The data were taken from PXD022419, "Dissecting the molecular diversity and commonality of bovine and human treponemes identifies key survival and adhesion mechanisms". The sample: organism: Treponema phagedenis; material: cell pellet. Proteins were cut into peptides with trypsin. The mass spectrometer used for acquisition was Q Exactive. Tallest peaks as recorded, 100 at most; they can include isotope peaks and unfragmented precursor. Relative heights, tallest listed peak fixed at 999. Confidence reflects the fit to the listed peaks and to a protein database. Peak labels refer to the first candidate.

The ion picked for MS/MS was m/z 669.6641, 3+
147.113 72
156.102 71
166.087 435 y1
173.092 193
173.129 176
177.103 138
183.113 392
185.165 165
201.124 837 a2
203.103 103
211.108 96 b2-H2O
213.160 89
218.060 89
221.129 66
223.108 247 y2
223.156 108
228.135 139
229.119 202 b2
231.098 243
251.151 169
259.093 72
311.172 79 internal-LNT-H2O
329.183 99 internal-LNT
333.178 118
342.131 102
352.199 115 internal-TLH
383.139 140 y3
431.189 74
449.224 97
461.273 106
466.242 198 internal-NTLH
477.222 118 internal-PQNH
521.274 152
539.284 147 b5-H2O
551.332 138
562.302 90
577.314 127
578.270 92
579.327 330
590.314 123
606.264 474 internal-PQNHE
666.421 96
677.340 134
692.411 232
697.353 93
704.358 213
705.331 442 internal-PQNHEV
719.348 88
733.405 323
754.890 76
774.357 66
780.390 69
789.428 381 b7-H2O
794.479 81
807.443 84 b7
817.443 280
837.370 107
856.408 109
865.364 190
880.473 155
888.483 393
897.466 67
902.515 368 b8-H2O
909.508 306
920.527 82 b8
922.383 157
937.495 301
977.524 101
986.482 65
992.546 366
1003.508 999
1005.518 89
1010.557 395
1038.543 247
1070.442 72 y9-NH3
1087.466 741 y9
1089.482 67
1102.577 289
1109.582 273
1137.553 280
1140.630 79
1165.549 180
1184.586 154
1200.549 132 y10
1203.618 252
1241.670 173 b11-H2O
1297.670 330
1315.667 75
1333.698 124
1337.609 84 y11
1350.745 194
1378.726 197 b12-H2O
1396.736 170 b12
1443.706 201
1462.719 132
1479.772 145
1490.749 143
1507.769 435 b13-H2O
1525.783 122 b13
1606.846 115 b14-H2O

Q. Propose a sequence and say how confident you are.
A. EVLNTLHIPQNHEVC(cam)GF, confident

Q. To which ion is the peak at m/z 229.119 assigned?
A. The ion observed at m/z 229.119 is b2. It represents the first 2 residues (EV), charge 1+.

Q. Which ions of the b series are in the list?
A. b2, b7, b8, b12 and b13.